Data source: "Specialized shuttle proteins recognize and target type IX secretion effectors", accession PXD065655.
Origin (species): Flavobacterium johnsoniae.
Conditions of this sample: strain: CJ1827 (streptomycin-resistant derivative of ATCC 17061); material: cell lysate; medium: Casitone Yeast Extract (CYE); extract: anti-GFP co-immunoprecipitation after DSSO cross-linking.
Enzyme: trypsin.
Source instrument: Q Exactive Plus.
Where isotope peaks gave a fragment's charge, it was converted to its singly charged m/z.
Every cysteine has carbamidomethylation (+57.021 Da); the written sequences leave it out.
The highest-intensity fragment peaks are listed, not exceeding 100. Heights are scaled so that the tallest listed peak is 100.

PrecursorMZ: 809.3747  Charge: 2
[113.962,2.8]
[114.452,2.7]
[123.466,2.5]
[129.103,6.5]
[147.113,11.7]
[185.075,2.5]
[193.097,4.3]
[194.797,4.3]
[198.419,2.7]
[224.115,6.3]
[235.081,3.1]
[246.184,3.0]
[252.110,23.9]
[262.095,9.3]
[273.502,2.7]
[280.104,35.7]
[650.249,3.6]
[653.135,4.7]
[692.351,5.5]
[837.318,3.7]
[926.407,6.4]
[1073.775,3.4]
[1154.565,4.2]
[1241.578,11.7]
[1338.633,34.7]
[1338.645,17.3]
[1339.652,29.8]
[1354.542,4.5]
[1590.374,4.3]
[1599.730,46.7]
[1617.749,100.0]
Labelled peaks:
147.113  y1 +K
246.184  y2 +V
692.351  y6
1154.565  y10
1241.578  y11 +S
1338.645  y12 +P
280.104  b2 +[Formyl]-NH
650.249  b6
926.407  b8 +YL
129.103  y1-H2O
262.095  b2-H2O
1354.542  b12-H2O
252.110  a2
1617.749  parent
Best candidate: [Formyl]-NHPSGEYLSEETVK
Posterior probability: 0.45
Alternatives: [Formyl]-NHPSGEYISEETVK (0.45)
I/L variants: identical fragment masses.
Observed mass: 1616.735 Da